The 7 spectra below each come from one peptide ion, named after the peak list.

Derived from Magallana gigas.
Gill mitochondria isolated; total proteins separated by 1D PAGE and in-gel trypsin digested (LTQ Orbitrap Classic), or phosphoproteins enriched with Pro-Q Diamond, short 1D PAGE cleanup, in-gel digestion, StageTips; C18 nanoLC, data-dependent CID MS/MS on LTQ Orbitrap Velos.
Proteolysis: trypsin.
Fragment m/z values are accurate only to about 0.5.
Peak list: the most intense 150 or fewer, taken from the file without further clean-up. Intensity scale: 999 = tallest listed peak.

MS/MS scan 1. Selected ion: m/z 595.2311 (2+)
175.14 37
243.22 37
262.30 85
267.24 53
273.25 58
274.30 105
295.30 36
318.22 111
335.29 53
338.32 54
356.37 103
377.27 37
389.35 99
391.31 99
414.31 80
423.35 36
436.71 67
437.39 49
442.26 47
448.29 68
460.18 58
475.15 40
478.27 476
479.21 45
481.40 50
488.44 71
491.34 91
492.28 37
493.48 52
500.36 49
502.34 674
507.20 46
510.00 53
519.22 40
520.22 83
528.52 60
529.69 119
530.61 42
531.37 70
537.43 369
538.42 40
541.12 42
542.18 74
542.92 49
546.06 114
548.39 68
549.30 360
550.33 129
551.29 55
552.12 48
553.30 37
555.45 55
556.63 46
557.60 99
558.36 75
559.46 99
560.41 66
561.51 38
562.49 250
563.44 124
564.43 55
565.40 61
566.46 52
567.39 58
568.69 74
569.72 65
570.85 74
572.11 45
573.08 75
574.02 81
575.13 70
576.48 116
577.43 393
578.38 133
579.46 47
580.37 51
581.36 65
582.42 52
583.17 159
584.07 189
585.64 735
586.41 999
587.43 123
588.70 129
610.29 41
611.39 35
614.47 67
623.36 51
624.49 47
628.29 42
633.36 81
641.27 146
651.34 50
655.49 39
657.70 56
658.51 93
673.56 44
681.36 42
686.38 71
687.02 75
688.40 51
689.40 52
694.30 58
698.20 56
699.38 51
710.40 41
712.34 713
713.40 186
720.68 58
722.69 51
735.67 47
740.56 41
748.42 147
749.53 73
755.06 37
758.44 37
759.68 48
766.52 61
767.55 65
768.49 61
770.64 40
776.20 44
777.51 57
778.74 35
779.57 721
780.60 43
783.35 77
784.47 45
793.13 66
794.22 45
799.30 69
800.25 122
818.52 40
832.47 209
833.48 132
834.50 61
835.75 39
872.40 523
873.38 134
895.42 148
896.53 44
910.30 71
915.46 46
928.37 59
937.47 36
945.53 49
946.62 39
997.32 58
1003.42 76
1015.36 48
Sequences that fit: {"DAMC[Carbamidomethyl]YASESR": "99%"}
PTMs: carbamidomethylation on C4
Precursor mass error: -5.3 ppm
Explained intensity: 32%
Stretches of unproven order: D1-A2
What each peak is: 175.14 [y1] | 262.30 [y2] | 318.22 [b3] | 391.31 [y3] | 478.27 [y4] | 479.21 [y4 isotope] | 502.34 [y8++] | 549.30 [y5] | 550.33 [y5 isotope] | 586.41 [parent-H2O++] | 641.27 [b5] | 712.34 [y6] | 713.40 [y6 isotope] | 799.30 [b7] | 872.40 [y7] | 873.38 [y7 isotope] | 910.30 [b8-H2O] | 928.37 [b8] | 1003.42 [y8] | 1015.36 [b9]

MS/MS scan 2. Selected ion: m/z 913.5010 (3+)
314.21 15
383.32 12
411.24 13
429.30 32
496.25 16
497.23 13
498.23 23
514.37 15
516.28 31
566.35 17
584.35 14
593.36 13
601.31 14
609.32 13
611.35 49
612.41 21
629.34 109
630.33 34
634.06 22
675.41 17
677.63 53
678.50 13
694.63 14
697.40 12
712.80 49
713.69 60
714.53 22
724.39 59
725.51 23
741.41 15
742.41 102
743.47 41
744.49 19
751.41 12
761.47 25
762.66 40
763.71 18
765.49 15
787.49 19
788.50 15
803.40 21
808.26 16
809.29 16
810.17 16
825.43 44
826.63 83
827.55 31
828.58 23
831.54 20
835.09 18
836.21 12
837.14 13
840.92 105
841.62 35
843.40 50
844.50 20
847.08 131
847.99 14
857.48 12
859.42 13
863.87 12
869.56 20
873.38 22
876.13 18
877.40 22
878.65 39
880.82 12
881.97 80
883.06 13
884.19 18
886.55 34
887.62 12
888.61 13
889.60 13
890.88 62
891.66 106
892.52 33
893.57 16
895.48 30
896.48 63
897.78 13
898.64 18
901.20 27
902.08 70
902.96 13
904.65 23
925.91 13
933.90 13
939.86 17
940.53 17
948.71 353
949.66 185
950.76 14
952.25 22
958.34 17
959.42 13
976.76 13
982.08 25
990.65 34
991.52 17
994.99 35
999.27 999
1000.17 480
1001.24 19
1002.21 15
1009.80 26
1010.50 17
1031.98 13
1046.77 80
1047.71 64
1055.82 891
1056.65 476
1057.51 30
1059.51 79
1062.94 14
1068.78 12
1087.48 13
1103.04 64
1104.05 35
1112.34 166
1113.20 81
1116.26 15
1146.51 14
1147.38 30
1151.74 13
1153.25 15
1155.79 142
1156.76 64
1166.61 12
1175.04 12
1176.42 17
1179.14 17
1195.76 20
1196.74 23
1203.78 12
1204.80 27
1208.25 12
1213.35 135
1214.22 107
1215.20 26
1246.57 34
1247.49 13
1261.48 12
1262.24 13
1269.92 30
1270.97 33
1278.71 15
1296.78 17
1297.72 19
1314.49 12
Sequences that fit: {"AELDSLLTDEQVASAPVLVLGNKIDK": "99%"}
PTMs: none
Precursor mass error: +2.3 ppm
Explained intensity: 50%
Stretches of unproven order: A1-E2, D9-E10, V12-A13, S14-L18, V19-K26
What each peak is: 429.30 [b4] | 498.23 [b5-H2O] | 516.28 [b5] | 611.35 [b6-H2O] | 612.41 [b6-H2O isotope] | 629.34 [b6] | 630.33 [b6 isotope] | 677.63 [y13++] | 724.39 [b7-H2O] | 725.51 [b7-H2O isotope] | 742.41 [b7] | 743.47 [b7 isotope] | 762.66 [y15++] | 825.43 [b8-H2O] | 826.63 [y16++] | 840.92 [y24-H2O+++] | 843.40 [b8] | 844.50 [b8 isotope] | 847.08 [y24+++] | 869.56 [y8-NH3] | 886.55 [y8] | 887.62 [y8 isotope] | 948.71 [y18++] | 999.27 [y19++] | 1046.77 [y20-H2O++] | 1055.82 [y20++] | 1112.34 [y21++] | 1155.79 [y22++] | 1213.35 [y23++] | 1269.92 [y24++]

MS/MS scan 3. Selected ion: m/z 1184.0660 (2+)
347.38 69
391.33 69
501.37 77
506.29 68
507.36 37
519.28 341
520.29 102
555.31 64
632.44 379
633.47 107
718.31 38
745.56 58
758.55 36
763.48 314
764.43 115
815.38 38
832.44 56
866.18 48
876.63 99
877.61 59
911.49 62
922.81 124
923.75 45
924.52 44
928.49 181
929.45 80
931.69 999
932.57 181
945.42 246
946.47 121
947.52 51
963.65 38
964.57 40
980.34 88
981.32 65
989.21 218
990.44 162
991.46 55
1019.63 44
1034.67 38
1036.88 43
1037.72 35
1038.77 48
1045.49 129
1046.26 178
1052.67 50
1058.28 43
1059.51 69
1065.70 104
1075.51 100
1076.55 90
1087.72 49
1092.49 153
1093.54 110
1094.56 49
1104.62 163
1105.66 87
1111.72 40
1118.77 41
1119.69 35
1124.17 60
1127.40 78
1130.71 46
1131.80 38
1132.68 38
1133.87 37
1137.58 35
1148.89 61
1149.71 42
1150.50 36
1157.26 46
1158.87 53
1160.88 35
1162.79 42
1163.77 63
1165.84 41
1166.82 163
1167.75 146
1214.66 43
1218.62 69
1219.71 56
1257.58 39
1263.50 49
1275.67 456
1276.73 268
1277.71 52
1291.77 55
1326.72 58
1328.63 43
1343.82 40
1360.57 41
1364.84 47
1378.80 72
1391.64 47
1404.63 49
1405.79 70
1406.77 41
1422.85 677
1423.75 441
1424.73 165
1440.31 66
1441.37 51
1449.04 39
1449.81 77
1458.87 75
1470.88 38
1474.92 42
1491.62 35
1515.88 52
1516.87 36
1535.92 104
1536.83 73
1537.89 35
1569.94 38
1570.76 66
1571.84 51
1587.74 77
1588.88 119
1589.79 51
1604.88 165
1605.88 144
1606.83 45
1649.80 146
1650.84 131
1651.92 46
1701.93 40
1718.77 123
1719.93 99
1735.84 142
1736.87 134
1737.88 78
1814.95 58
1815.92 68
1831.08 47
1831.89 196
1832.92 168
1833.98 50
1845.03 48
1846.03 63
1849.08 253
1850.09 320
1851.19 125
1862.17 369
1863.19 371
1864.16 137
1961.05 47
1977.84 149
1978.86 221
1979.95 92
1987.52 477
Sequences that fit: {"NYIDPDNIFGNNNLMIGDSKL": "99%"}
PTMs: none
Precursor mass error: -1.6 ppm
Explained intensity: 61%
Stretches of unproven order: N1-Y2, P5-D6, G17-D18, S19-L21
What each peak is: 347.38 [y3] | 391.33 [b3] | 501.37 [y5-H2O] | 506.29 [b4] | 519.28 [y5] | 520.29 [y5 isotope] | 632.44 [y6] | 633.47 [y6 isotope] | 718.31 [b6] | 745.56 [y7-H2O] | 763.48 [y7] | 764.43 [y7 isotope] | 815.38 [b7-NH3] | 832.44 [b7] | 876.63 [y8] | 877.61 [y8 isotope] | 928.49 [b8-NH3] | 929.45 [b8-NH3 isotope] | 931.69 [y17++] | 945.42 [b8] | 946.47 [b8 isotope] | 989.21 [y18++] | 1045.49 [y19++] | 1075.51 [b9-NH3] | 1092.49 [b9] | 1093.54 [b9 isotope] | 1104.62 [y10] | 1105.66 [y10 isotope] | 1132.68 [b10-NH3] | 1218.62 [y11] | 1219.71 [y11 isotope] | 1263.50 [b11] | 1275.67 [y12] | 1276.73 [y12 isotope] | 1360.57 [b12-NH3] | 1405.79 [y13-NH3] | 1406.77 [y13-NH3 isotope] | 1422.85 [y13] | 1423.75 [y13 isotope] | 1491.62 [b13] | 1535.92 [y14] | 1536.83 [y14 isotope] | 1587.74 [b14-NH3] | 1604.88 [b14] | 1605.88 [b14 isotope] | 1649.80 [y15] | 1650.84 [y15 isotope] | 1718.77 [b15-NH3] | 1719.93 [b15-NH3 isotope] | 1735.84 [b15] | 1736.87 [b15 isotope] | 1831.89 [b16-NH3] | 1832.92 [b16-NH3 isotope] | 1845.03 [y17-NH3] | 1846.03 [y17-NH3 isotope] | 1849.08 [b16] | 1850.09 [b16 isotope] | 1862.17 [y17] | 1863.19 [y17 isotope]

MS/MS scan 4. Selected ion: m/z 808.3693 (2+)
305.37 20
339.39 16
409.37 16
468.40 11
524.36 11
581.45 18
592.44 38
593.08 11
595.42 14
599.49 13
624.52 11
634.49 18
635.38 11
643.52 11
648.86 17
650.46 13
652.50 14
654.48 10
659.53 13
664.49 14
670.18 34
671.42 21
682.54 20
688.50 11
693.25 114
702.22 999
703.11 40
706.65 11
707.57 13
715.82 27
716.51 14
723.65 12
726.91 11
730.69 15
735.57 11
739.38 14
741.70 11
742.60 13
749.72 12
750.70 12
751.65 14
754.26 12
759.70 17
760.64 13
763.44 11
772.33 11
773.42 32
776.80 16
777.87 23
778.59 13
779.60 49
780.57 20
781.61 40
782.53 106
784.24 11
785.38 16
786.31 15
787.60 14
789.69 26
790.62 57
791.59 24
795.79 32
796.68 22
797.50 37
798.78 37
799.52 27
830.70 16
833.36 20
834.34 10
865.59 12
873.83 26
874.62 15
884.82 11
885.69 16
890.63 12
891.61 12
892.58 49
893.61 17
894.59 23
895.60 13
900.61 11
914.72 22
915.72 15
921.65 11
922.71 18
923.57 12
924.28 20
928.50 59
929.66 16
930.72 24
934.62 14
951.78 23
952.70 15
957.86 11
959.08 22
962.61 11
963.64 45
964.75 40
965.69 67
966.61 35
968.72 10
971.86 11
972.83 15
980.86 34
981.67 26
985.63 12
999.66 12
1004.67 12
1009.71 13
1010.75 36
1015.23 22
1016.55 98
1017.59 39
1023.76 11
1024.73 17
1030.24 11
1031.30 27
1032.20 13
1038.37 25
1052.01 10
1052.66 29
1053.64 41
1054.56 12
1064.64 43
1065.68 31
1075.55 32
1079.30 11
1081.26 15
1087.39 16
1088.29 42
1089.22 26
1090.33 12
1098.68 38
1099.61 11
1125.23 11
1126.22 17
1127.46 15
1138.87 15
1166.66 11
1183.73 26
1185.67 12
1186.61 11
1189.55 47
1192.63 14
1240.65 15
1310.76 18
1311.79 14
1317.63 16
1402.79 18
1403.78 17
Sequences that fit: {"ANIQNFMDSWFSR": "90%"}
PTMs: none
Precursor mass error: -0.5 ppm
Explained intensity: 5%
Stretches of unproven order: A1-N5, S9-R13
What each peak is: 682.54 [y5] | 797.50 [y6] | 799.52 [parent-H2O++] | 928.50 [y7] | 929.66 [y7 isotope] | 1075.55 [y8]

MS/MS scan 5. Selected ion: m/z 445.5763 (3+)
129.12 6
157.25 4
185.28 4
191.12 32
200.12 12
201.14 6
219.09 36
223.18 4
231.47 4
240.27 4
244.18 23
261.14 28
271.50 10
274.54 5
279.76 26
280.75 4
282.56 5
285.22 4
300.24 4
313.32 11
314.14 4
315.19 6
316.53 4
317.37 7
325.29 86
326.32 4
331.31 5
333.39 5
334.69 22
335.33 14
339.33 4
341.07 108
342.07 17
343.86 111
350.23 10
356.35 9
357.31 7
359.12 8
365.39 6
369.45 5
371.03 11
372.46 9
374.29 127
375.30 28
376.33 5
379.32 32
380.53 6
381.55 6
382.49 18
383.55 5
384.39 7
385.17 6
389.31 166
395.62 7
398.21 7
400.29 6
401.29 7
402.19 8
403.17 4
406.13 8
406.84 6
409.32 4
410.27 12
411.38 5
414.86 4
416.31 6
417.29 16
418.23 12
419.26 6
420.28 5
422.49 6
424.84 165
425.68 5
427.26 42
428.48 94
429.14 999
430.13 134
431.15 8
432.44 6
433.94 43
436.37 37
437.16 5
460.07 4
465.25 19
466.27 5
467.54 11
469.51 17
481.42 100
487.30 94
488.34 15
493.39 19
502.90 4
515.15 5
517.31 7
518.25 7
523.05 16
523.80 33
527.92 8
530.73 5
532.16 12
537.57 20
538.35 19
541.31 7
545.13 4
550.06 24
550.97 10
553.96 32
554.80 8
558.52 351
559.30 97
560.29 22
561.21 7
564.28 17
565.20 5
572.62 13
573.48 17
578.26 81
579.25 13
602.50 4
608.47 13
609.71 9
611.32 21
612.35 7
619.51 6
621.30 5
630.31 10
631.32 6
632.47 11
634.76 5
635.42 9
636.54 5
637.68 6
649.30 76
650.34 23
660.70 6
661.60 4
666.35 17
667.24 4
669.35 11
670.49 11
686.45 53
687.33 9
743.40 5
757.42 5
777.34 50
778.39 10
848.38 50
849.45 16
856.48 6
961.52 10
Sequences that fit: {"AFMDLAQAILNK": "99%"}
PTMs: none
Precursor mass error: +0.5 ppm
Explained intensity: 41%
Stretches of unproven order: A1-F2, M3-L5, N11-K12
What each peak is: 191.12 [a2] | 219.09 [b2] | 261.14 [y2] | 279.76 [y5++] | 325.29 [b6++] | 343.86 [y6++] | 374.29 [y3] | 375.30 [y3 isotope] | 379.32 [y7++] | 389.31 [b7++] | 424.84 [b8++] | 481.42 [b9++] | 487.30 [y4] | 488.34 [y4 isotope] | 558.52 [y5 or y10++] | 578.26 [b5] | 579.25 [b5 isotope] | 649.30 [b6] | 650.34 [b6 isotope] | 686.45 [y6] | 687.33 [y6 isotope] | 777.34 [b7] | 778.39 [b7 isotope] | 848.38 [b8] | 849.45 [b8 isotope]

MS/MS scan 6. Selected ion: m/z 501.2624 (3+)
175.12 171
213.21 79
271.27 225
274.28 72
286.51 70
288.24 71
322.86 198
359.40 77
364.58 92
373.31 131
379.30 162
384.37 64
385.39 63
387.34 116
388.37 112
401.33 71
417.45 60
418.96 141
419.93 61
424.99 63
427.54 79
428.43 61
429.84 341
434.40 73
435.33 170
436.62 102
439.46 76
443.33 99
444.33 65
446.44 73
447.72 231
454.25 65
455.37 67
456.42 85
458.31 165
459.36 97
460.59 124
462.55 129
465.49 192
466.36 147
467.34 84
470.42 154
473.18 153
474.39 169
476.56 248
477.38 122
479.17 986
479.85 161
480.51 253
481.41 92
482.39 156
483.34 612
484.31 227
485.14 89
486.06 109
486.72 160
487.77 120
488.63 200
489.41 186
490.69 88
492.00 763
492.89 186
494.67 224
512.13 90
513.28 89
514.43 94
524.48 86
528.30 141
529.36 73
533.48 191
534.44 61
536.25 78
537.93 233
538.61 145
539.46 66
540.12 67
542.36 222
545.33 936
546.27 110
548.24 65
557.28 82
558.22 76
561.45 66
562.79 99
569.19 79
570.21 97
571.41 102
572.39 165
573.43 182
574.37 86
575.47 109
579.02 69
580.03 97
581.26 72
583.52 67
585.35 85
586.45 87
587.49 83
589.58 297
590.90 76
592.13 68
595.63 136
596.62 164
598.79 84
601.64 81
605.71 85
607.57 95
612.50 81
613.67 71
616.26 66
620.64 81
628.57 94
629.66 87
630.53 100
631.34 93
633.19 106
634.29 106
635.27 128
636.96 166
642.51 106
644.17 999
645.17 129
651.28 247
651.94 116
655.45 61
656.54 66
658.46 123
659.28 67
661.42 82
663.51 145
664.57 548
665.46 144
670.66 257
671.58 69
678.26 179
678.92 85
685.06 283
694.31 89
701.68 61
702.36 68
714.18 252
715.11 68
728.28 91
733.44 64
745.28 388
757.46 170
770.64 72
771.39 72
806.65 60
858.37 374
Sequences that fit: {"SLDDNAEIVGEIVK": "90%"}
PTMs: none
Precursor mass error: -1.2 ppm
Explained intensity: 24%
Stretches of unproven order: S1-L2, D3-A6, G10-E11, I12-K14
What each peak is: 288.24 [a3] | 359.40 [y3] | 373.31 [b7++] | 379.30 [y7++] | 429.84 [b8++] | 479.17 [b9++ or y9++] | 545.33 [y5] | 546.27 [y5 isotope] | 572.39 [b11++] | 616.26 [b6] | 644.17 [y6] | 645.17 [y6 isotope] | 651.28 [y12++] | 745.28 [b7] | 757.46 [y7] | 858.37 [b8]

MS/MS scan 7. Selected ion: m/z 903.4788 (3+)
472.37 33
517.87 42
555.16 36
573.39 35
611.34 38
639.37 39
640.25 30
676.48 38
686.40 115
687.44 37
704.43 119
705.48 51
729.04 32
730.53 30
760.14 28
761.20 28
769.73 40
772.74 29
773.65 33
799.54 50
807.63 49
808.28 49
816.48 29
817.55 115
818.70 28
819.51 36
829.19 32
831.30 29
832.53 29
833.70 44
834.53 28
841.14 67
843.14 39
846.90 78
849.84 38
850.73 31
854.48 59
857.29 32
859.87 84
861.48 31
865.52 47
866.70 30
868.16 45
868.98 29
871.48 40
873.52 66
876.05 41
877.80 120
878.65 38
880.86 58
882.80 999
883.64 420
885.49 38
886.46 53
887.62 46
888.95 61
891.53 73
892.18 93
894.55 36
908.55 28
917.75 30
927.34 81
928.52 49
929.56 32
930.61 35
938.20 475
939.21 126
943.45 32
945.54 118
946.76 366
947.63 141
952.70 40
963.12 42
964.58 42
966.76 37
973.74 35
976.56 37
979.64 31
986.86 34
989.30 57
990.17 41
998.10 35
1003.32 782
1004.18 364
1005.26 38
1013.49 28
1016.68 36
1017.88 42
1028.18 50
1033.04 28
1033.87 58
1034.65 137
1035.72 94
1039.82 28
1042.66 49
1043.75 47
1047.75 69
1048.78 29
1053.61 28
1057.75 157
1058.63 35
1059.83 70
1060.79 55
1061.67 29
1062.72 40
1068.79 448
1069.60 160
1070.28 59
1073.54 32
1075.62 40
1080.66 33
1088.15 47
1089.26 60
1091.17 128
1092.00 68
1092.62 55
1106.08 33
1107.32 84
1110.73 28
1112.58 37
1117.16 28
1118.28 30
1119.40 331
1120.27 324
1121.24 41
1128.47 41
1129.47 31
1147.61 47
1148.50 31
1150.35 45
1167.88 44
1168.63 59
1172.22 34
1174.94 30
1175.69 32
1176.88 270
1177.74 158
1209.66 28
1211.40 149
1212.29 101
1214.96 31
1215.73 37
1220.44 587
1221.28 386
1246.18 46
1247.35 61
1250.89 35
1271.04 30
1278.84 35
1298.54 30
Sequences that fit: {"LGVSDTMLQPFLEGWPLHQVIEAK": "99%"}
PTMs: none
Precursor mass error: +3.8 ppm
Explained intensity: 38%
Protein's organism: Magallana gigas
Stretches of unproven order: L1-V3, F11-W15, P16-K24
What each peak is: 472.37 [b5] | 573.39 [b6] | 686.40 [b7-H2O] | 704.43 [b7] | 705.48 [b7 isotope] | 817.55 [b8] | 818.70 [b8 isotope] | 882.80 [y15++] | 945.54 [b9] | 946.76 [y16++] | 1003.32 [y17++] | 1034.65 [y9] | 1035.72 [y9 isotope] | 1042.66 [b10] | 1068.79 [y18++] | 1119.40 [y19++] | 1176.88 [y20++] | 1211.40 [y21-H2O++] | 1220.44 [y21++]